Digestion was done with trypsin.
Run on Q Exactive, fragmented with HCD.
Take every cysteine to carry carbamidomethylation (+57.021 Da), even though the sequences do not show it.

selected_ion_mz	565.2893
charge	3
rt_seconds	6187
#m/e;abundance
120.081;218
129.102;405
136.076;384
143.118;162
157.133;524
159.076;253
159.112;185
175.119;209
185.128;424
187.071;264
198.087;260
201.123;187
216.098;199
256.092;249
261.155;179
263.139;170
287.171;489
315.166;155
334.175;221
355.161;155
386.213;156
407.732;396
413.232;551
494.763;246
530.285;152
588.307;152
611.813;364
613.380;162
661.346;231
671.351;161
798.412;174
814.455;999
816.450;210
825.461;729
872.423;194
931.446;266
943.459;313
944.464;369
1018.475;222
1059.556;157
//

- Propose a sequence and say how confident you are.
  GESVVYAYPDVKPNR
How sure: firm, 99%

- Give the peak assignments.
  - imm. Y, 136.076
- a2, 159.076
- y1, 175.119
- b2, 187.071
- b3-H2O, 256.092
- int(VYA), 334.175
- b4-H2O, 355.161
- y3, 386.213
- y7++, 413.232
- y8++, 494.763
- y9++, 530.285
- y10++, 611.813
- y5, 613.380
- y11++, 661.346
- y7, 825.461
- y9, 1059.556

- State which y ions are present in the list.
  y1, y3, y5, y7, y8, y9, y10 and y11.

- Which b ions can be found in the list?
  b2.

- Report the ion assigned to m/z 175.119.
  Identity of m/z 175.119: y1 - the last residue (R), charge 1+.